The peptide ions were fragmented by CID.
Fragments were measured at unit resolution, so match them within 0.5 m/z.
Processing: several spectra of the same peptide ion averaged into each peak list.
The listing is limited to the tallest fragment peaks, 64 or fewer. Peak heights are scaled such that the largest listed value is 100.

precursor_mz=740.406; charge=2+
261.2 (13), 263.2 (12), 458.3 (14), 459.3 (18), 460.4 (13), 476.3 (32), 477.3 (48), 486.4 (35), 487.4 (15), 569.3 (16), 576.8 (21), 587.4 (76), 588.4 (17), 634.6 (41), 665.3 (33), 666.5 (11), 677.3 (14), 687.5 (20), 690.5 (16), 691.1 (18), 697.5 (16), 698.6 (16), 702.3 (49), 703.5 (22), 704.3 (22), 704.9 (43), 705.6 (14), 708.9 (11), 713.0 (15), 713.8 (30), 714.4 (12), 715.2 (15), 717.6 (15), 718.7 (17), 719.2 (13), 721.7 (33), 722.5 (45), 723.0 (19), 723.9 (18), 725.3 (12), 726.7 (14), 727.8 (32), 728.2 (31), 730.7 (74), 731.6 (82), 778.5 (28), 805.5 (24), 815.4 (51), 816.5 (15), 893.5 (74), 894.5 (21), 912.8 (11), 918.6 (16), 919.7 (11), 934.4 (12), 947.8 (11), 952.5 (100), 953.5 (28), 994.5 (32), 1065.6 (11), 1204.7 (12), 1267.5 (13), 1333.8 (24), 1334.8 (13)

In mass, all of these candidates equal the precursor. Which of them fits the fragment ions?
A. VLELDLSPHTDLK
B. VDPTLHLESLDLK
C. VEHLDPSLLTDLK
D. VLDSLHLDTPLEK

D, namely VLDSLHLDTPLEK.

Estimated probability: 0.99
Assigned peaks: {"y4+": 486.4, "y5+ +T": 587.4, "y6+ +D": 702.3, "y7+ +L": 815.4, "y8+ +H": 952.5, "y9+ +L": 1065.6, "y10++ +S": 576.8, "y11+ +D": 1267.5, "y11++": 634.6, "y12++ +L": 691.1, "b6+": 665.3, "b7+ +L": 778.5, "b8+ +D": 893.5, "b9+ +T": 994.5, "b11+ +PL": 1204.7, "b12+ +E": 1333.8, "y5-H2O+": 569.3, "prec-H2O++": 731.6, "y4+ iso1": 487.4, "y5+ iso1": 588.4, "y7+ iso1": 816.5, "b8+ iso1": 894.5, "y8+ iso1": 953.5, "b12+ iso1": 1334.8}